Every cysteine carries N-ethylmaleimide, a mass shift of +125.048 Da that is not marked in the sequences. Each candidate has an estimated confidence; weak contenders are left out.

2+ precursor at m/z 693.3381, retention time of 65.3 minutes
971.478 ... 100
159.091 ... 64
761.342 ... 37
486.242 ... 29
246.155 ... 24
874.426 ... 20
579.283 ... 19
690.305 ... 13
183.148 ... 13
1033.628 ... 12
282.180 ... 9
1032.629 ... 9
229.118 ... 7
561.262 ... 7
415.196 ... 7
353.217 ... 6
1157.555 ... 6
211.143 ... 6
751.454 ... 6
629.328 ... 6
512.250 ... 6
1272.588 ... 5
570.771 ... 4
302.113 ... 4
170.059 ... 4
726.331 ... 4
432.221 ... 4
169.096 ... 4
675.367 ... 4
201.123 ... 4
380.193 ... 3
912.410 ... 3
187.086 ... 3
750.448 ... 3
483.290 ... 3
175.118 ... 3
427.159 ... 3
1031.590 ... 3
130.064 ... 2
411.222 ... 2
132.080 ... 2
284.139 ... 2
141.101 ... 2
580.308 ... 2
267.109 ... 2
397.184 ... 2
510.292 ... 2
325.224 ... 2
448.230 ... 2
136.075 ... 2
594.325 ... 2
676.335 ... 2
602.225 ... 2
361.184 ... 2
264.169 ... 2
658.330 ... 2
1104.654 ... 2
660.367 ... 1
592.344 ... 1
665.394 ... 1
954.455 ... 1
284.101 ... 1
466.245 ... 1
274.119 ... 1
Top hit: IDWPIAEEADAR (65%); alternatively IDWPLAEEADAR (35%)
Mass alone cannot separate the I and L versions.
Measured neutral mass: 1384.662 Da
Assigned peaks for the first candidate: [(971.48, "y9"), (159.09, "W immonium"), (761.34, "y7"), (486.24, "y9++"), (246.16, "y2"), (874.43, "y8"), (579.28, "y10++"), (690.31, "y6"), (183.15, "int. PI-CO"), (229.12, "b2"), (561.26, "y5"), (415.20, "b3"), (1157.56, "y10"), (211.14, "int. PI"), (512.25, "b4"), (1272.59, "y11"), (570.77, "y10-NH3++"), (302.11, "int. DW"), (432.22, "y4"), (201.12, "a2"), (175.12, "y1"), (411.22, "int. PIAE"), (284.14, "int. WP"), (397.18, "b3-H2O"), (361.18, "y3"), (954.46, "b8"), (274.12, "int. DW-CO")]
Likely also present: APLAPAIPAVPAAPK [z=2] - b2 169.10, b3 282.18, b4 353.22, y5 483.29, y8 750.45

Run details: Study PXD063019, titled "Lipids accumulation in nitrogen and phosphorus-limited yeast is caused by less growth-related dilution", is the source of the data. The study's record names Yarrowia lipolytica and Rhodotorula toruloides. The proteins underwent trypsin digestion. The fragments were produced by HCD.